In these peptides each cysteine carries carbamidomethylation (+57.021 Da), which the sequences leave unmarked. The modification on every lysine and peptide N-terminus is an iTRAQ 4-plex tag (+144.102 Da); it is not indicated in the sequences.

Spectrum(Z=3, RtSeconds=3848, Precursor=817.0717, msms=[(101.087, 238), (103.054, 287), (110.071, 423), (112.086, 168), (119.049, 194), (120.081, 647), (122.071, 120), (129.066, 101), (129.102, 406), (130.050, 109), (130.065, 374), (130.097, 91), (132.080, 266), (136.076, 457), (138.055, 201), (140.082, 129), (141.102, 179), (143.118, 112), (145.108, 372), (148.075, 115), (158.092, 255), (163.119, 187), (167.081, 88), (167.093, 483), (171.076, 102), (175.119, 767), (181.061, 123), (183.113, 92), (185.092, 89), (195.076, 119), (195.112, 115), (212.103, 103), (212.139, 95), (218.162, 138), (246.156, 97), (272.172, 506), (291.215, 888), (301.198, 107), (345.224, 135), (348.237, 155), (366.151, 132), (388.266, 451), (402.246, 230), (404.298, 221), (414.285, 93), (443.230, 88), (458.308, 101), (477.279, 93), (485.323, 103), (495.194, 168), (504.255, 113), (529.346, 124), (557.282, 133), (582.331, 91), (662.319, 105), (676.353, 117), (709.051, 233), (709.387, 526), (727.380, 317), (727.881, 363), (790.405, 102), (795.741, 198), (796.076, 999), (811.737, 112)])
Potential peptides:
1. TM(ox)NNFLDREQYGQYALAVR (0.90)
Formula: C104[13C]3H165N30[15N]O33S; Error: -1.8 ppm; Explained intensity: 29%; Bond coverage: 6 of 18; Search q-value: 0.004; Observed mass: 2448.193 Da; Stretches of unproven order: M2-D7, R8-Y14, A17-V18
Fragment assignments: 175.12 = y1; 345.22 = y3; 458.31 = y4; 529.35 = y5; 727.38 = y12(2+); 246.16 = b1; 158.09 = y1-NH3; 557.28 = b4-CH4SO; 218.16 = a1; 795.74 = prec-CH4SO(3+); 112.09 = imm(R-NH3); 120.08 = imm(F); 136.08 = imm(Y); 145.11 = whole tag; 727.88 = y12(2+) M+1

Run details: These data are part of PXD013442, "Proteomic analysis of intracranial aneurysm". Sampled organism(s): Homo sapiens. Conditions of this sample: material: brain vessel tissue; groups in itraq mix: control and three intracranial aneurysm subgroups (pooled). Proteolysis: trypsin. Peptides were fragmented with HCD and the spectra were recorded on LTQ Orbitrap.